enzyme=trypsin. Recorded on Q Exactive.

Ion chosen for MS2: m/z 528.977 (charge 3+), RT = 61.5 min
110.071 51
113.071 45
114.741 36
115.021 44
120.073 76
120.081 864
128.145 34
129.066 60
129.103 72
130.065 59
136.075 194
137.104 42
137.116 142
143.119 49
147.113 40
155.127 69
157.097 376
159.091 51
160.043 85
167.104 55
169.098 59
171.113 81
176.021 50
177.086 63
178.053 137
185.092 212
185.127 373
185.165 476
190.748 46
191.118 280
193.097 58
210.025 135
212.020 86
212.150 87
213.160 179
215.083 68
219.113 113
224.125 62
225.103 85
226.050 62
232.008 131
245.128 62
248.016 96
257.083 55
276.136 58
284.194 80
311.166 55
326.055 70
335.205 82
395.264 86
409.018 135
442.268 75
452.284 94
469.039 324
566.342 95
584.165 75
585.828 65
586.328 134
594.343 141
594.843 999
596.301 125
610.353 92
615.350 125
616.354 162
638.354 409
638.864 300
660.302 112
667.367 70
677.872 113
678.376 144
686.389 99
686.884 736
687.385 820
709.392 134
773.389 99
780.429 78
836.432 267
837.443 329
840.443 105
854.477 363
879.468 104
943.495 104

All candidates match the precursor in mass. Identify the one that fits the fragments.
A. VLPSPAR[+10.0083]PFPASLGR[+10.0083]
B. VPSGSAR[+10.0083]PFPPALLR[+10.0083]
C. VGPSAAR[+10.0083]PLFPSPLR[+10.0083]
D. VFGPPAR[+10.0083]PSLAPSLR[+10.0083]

Candidate A.

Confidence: confident, 99%
Peak identities: 120.081 [Imm-F]; 143.119 [LG-CO internal]; 157.097 [PS-CO internal]; 169.098 [PA internal]; 171.113 [LG internal]; 185.092 [PS internal]; 185.127 [y1]; 185.165 [a2]; 213.160 [b2]; 245.128 [PF internal]; 335.205 [PAR[+10.0083] internal]; 442.268 [y4]; 586.328 [y11-NH3 2+]; 594.843 [y11 2+]; 610.353 [y6]; 638.354 [y12 2+]; 677.872 [y13-H2O 2+]; 678.376 [y13-NH3 2+]; 686.884 [y13 2+]; 687.385 [y13 2+ iso1]; 837.443 [y8-NH3]; 854.477 [y8]